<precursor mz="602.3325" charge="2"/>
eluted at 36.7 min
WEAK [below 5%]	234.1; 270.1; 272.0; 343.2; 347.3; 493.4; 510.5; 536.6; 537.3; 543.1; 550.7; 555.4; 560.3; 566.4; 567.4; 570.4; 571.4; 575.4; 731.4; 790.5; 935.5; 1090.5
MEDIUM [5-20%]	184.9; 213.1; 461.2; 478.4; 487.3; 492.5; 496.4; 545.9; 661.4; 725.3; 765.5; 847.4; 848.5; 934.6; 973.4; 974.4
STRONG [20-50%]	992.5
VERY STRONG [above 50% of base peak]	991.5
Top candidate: IVGSGETVNLSK
Probability: 99%
Runners-up: none
Formula: C51H90N14O19
Share of listed intensity explained: 76%
Bond coverage: 10 of 11
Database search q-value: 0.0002
From protein: Elongation factor Tu (TCDM_02373, V5DN37)
Precursor neutral mass: 1202.650 Da
Order taken from the database: S11-K12
Fragment matches:
y10	991.5
y10 isotope	992.5
y8	847.4
y11++	545.9
y6	661.4
b2	213.1
y10-H2O	973.4
y4	461.2
y9	934.6
y10++	496.4
y10-H2O++	487.3
b8-H2O	725.3
y8 isotope	848.5
y5	560.3
y9 isotope	935.5
y7	790.5
y2	234.1
b3	270.1
y11	1090.5
y3	347.3

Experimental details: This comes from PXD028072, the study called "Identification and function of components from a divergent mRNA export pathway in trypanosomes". Organism: Trypanosoma cruzi Dm28c. Experimental condition: strain: Dm28c; genotype: wild type. The digestion used trypsin. The instrument in this experiment was LTQ Orbitrap XL ETD. Fragments were measured at unit resolution, so match them within 0.5 m/z.